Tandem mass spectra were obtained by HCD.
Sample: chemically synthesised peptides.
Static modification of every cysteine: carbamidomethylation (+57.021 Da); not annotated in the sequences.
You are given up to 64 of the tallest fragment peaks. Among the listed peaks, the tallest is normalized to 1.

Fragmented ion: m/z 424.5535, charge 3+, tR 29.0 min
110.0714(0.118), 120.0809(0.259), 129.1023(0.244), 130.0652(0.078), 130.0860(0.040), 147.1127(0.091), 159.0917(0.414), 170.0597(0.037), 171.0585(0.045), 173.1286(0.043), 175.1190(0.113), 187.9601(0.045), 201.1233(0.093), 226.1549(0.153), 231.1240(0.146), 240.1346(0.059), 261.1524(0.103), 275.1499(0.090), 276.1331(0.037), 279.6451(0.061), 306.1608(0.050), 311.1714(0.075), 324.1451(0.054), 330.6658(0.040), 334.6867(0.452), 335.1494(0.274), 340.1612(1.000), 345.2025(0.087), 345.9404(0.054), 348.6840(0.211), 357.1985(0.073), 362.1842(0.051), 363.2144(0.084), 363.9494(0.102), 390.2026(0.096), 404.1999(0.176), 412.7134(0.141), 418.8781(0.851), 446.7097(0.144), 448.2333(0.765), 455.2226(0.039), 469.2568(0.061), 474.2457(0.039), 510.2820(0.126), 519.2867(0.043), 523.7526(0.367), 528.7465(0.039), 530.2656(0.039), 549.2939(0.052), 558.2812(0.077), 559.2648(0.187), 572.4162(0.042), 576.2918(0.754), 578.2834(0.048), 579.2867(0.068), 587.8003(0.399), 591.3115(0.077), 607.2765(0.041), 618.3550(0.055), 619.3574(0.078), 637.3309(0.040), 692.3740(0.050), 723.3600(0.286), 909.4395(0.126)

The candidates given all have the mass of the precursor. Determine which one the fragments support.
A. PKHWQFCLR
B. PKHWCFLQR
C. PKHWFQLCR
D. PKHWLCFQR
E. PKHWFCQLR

Answer: C

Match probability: 0.99
Peak assignments: [(418.8781, "precursor-NH3+++"), (448.2333, "y3"), (576.2918, "y4"), (159.0917, "imm(W)"), (587.8003, "y8++"), (523.7526, "y7++"), (723.3600, "y5"), (335.1494, "y2"), (120.0809, "imm(F)"), (348.6840, "b5++"), (559.2648, "y4-NH3"), (404.1999, "b6-NH3++"), (226.1549, "b2"), (446.7097, "y6-NH3++"), (412.7134, "b6++"), (909.4395, "y6"), (110.0714, "imm(H)"), (175.1190, "y1"), (275.1499, "b4++"), (345.2025, "b3-H2O"), (363.2144, "b3"), (558.2812, "y4-H2O"), (579.2867, "y8-NH3++"), (469.2568, "b7++"), (324.1451, "int HW"), (549.2939, "b4"), (362.1842, "y5++"), (455.2226, "y6++"), (276.1331, "int FQ")]